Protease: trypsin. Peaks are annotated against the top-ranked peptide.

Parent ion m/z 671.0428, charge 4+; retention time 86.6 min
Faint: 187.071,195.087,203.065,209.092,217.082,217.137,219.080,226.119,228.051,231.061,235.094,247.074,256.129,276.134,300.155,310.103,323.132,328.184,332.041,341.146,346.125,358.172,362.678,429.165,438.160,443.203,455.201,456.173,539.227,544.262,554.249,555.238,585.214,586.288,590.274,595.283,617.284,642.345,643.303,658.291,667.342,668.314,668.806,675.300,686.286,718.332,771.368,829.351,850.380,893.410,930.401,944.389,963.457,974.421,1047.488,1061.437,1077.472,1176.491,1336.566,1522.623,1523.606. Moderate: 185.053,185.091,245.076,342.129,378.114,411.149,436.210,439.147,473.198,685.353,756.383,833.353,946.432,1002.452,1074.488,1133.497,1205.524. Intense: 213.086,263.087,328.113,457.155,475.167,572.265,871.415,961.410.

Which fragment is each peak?
475.167  y4
871.415  b8
328.113  int PDD
213.086  int PD
572.265  b5
263.087  y2
457.155  y4-H2O
1002.452  b9
685.353  b6
473.198  b4
245.076  y2-H2O
185.091  int PD-CO
1133.497  b10
378.114  y3
756.383  b7
436.210  b8 2+
585.214  y5-H2O
328.184  int DVL
276.134  int FQ
456.173  b4-NH3
247.074  int DM
555.238  b5-NH3
187.071  int AD
203.065  int DD-CO
231.061  int DD
358.172  b3
300.155  int LAD
667.342  b6-H2O
443.203  int THGF
341.146  b3-NH3
195.087  int HG
219.080  int DM-CO
226.119  int QP

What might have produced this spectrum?
* NDKDVLADMMLNETHGFFQPDDE (confidence 99%)

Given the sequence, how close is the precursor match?
We calculate m/z 671.0428, so the error is 0.0 ppm.

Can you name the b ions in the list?
b3, b4, b5, b6, b7, b8, b9 and b10.

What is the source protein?
HPt domain-containing protein (SMACR_06235, A0A8S8ZMH7), residues 137 to 159.

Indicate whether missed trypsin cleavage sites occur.
The chain stayed uncut after K3, which makes 1.